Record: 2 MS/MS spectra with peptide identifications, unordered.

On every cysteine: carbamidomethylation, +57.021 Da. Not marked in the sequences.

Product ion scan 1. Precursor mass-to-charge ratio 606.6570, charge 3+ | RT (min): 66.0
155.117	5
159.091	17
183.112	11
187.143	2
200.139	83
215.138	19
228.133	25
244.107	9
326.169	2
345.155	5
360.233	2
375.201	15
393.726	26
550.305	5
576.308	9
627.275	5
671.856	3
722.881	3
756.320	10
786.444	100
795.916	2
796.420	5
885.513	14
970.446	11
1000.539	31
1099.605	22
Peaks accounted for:
- y7, 786.444
- a2, 200.139
- y9, 1000.539
- y7^2+, 393.726
- b2, 228.133
- y10, 1099.605
- Imm-W, 159.091
- b3, 375.201
- y8, 885.513
- internal GW, 244.107
- y5, 576.308
- internal TGW, 345.155
- y10^2+, 550.305
- y12^2+, 671.856
- y14^2+, 795.916
- y3, 360.233
Peptide matches:
* NLFTGWVDVPLSEKGR (99%)
Molecular formula: C83H128N22O24; Error: +1.1 ppm

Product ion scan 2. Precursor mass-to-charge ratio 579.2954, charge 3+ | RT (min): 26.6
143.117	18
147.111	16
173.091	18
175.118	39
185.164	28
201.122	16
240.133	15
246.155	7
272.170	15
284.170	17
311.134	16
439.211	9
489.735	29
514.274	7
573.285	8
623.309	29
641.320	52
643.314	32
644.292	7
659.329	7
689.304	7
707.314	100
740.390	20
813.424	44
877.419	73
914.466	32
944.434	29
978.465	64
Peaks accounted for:
- y5, 707.314
- y7, 877.419
- y8, 978.465
- b6-18, 641.320
- y7-64, 813.424
- y5-64, 643.314
- y8-64, 914.466
- y8^2+, 489.735
- b7-18, 740.390
- a2, 173.091
- y2, 284.170
- y1, 147.111
- internal TV, 201.122
- b3-18, 311.134
- y7^2+, 439.211
- precursor-18^3+, 573.285
- y5-18, 689.304
- y4-64, 514.274
- b6, 659.329
Peptide matches:
* EAQKTTVTGIEM[Oxidation]FHK (90%)
Molecular formula: C75H122N20O25S; Error: +1.9 ppm

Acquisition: Enzyme: trypsin. Acquisition instrument: Q Exactive.